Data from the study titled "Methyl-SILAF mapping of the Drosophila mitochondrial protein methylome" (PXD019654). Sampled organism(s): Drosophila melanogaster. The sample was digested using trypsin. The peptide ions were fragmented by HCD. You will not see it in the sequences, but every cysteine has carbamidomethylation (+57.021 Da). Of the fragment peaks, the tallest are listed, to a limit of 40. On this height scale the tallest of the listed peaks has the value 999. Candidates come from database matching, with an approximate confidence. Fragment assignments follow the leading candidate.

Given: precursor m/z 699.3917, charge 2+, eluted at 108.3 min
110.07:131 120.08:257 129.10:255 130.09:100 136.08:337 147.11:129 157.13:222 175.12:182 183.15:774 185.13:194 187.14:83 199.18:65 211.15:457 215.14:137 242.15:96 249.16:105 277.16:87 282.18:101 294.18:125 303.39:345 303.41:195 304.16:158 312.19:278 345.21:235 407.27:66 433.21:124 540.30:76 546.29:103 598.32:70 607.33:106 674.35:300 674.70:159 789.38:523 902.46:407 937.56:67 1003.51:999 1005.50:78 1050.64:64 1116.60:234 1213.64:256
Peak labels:
* 175.12 = y1
* 304.16 = y2
* 433.21 = y3
* 546.29 = y4
* 674.35 = y5
* 789.38 = y6
* 902.46 = y7
* 1003.51 = y8
* 1116.60 = y9
* 1213.64 = y10
* 607.33 = y10 2+
* 185.13 = b2
* 282.18 = b3
* 598.32 = y10-H2O 2+
* 157.13 = a2
* 183.15 = int. PL-CO
* 187.14 = int. LT-CO
* 211.15 = int. PL
* 215.14 = int. LT
* 242.15 = int. QL
* 294.18 = int. PLT-H2O
* 312.19 = int. PLT
* 540.30 = int. PLTID
ID: LAPLTIDQLEER (prob. 99%)
Mods: none
Formula: C61H104N16O21
Precursor mass error: +9.0 ppm
Explained intensity: 69%
From protein: Large ribosomal subunit protein mL40 (mRpL40, Q9VGP7)
Residues: 97-108
Species: Drosophila melanogaster
Residues whose order the peaks leave open: L1-A2